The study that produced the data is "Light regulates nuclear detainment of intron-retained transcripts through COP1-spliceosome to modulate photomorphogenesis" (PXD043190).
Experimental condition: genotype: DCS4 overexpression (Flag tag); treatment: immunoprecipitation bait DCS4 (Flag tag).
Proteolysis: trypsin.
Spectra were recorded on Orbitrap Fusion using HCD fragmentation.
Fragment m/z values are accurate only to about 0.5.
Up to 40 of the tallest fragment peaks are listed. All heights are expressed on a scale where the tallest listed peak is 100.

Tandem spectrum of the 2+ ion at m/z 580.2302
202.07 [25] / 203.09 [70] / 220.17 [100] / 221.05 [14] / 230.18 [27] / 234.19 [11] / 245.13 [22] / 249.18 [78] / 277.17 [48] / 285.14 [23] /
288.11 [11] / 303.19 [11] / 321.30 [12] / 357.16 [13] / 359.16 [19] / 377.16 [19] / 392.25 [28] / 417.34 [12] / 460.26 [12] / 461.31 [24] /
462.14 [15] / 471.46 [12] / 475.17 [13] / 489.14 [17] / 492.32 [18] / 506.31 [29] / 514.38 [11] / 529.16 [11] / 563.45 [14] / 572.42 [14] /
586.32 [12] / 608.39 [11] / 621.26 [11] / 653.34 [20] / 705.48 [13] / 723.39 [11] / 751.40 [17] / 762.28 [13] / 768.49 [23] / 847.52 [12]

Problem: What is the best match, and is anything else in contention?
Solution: FEDNFDATSN (firm)

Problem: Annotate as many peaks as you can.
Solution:
220.17  y2
249.18  a2
203.09  y2-NH3
277.17  b2
506.31  b4
392.25  b3 or y4
768.49  y7
653.34  b5
751.40  y7-NH3 or b6-NH3
321.30  y3
303.19  y3-H2O

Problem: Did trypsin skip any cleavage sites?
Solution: No site was missed.

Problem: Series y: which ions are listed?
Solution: y2, y3 and y7.